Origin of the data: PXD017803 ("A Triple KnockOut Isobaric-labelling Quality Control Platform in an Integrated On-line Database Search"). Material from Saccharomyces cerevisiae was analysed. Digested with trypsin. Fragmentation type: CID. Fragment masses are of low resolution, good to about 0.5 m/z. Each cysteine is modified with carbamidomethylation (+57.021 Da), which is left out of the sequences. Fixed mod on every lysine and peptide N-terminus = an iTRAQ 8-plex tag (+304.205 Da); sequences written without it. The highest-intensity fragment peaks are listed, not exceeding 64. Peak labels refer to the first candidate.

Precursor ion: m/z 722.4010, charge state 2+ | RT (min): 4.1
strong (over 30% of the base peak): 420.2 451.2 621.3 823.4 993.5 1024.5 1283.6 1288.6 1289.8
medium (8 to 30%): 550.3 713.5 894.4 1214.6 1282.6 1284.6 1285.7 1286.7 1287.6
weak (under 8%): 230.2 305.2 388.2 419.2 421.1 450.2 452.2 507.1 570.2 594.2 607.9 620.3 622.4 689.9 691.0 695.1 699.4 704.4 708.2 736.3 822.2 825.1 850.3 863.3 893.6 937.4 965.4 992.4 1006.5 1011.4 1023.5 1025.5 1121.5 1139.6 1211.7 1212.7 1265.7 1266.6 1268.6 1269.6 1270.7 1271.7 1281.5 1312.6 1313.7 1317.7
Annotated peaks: 420.2 = b1; 421.1 = b1 isotope; 451.2 = y1; 452.2 = y1 isotope; 507.1 = b2; 550.3 = y2; 594.2 = b3; 621.3 = y3; 622.4 = y3 isotope; 708.2 = b4; 713.5 = precursor-H2O^2+; 823.4 = b5; 894.4 = b6; 937.4 = y6; 993.5 = b7; 1006.5 = y7-H2O; 1024.5 = y7; 1025.5 = y7 isotope
Possible sequences:
- DSSNDAVK (99%)
Mods: only the fixed ones | Elemental formula: C46[13C]14H102N16[15N]2O22 | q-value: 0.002 | Stretches of unproven order: none